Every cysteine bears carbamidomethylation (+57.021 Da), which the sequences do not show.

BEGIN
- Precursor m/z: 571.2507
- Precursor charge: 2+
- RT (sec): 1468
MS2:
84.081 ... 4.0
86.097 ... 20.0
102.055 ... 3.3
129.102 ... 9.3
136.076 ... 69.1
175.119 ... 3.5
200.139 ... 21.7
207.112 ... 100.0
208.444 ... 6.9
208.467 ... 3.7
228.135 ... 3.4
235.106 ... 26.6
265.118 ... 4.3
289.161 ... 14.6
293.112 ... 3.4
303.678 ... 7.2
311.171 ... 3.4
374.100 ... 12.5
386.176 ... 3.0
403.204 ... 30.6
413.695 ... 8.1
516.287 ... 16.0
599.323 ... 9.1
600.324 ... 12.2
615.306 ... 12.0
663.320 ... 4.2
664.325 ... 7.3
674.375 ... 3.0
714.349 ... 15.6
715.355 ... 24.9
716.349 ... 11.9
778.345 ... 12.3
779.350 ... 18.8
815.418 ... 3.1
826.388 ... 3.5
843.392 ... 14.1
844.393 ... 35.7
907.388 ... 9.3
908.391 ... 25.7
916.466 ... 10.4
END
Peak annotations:
mz,ion
175.12,y1
289.16,y3
403.20,y4
516.29,y5
663.32,y6
778.35,y7
907.39,y8
235.11,b2
386.18,y4-NH3
599.32,y6-CH4SO
714.35,y7-CH4SO
843.39,y8-CH4SO
207.11,a2
200.14,int(IN-CO)
228.14,int(IN)
265.12,int(YE-CO)
293.11,int(YE)
86.10,immonium L/I
102.06,immonium E
136.08,immonium Y
Top hit: AYEDM(ox)INGGR
Probability: 0.99
Mods: oxidation on M5; Calculated monoisotopic mass: 1140.4870 Da; Error: -0.1 ppm; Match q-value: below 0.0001; Order not shown by the fragments: A1-Y2

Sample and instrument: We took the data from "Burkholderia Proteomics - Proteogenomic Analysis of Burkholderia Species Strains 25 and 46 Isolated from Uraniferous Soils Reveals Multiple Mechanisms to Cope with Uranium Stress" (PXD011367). Source species: Burkholderia sp. H5.7(2011). Sample conditions: strain: SRS-46; genome: SAMN08567954; material: cells; treatment: untreated (no uranium); dose: 0 µM uranium; time: 1 day; medium: 4 M medium with 0.04% yeast extract. The peptides result from digestion with trypsin. The measurements were made on Q Exactive.